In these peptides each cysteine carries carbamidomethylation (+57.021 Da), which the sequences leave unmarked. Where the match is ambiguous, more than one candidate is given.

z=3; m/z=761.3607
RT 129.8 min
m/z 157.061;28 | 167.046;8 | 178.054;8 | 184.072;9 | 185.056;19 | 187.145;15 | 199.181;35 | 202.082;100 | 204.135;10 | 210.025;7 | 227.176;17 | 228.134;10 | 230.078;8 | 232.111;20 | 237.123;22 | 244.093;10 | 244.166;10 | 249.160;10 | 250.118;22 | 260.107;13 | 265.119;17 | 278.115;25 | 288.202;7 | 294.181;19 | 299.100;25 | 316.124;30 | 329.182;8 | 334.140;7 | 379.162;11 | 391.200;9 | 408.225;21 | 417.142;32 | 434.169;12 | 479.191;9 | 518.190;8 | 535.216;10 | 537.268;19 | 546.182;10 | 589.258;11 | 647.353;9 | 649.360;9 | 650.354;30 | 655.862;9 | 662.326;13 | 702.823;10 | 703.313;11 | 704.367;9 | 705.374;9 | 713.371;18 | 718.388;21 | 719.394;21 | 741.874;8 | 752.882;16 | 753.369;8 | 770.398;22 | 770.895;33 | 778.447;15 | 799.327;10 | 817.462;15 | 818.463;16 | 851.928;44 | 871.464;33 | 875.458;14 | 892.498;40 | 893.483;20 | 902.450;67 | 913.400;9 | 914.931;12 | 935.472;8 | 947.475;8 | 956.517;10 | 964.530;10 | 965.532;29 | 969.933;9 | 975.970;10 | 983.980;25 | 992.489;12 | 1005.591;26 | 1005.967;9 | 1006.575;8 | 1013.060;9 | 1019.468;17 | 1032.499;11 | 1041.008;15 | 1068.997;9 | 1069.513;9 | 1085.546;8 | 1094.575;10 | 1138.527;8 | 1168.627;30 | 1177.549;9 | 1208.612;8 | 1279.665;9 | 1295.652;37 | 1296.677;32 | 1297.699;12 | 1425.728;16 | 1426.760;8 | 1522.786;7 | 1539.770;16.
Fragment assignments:
y(2): 294.181
y(3): 408.225
y(4): 537.268
y(5): 650.354
y(6): 778.447
y(7): 892.498
y(8): 1005.591
y(9): 1168.627
y(10): 1296.677
y(11): 1425.728
y(11) 2+: 713.371
y(12): 1539.770
y(12) 2+: 770.398
y(13) 2+: 851.928
y(14) 2+: 902.450
y(15) 2+: 983.980
y(16) 2+: 1041.008
b(2): 202.082
b(3): 316.124
b(4): 479.191
y(3)-NH3: 391.200
y(7)-NH3: 875.458
y(10)-NH3: 1279.665
y(11)-H2O 2+: 704.367
y(16)-NH3 2+: 1032.499
b(2)-H2O: 184.072
b(2)-NH3: 185.056
b(3)-NH3: 299.100
internal IN: 228.134
internal YT-CO: 237.123
internal NE: 244.093
internal NY-CO: 250.118
internal YT: 265.119
internal NY: 278.115
internal NYT: 379.162
internal YNEQ: 535.216
y(12) 2+ 13C: 770.895
Match: SNNYTYNEQYINKLENFK
Certainty: firm
Close rivals: none
Molecular formula: C102H148N26O34 | Error: -2.1 ppm | Bonds covered: 15 of 17 | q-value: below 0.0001 | Protein: Staphopain A (sspP, P65825) | Location: 210-227 | Observed mass: 2281.060 Da | Order taken from the database: S1-N2, F17-K18
Likely interfering peptide: LLSNEFVAMQALGK (2+, m/z 760.91): y(2) 204.135, b(2) 227.176, y(6) 647.353, y(7) 718.388, y(8) 817.462, y(9) 964.530

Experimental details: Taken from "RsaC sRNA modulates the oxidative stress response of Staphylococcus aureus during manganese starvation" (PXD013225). The material is from Staphylococcus aureus. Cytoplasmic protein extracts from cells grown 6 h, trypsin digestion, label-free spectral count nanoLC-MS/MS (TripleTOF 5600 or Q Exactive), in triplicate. Sample conditions: material: cytoplasmic proteins; method: label-free nanoLC-MS/MS. The proteins underwent trypsin digestion.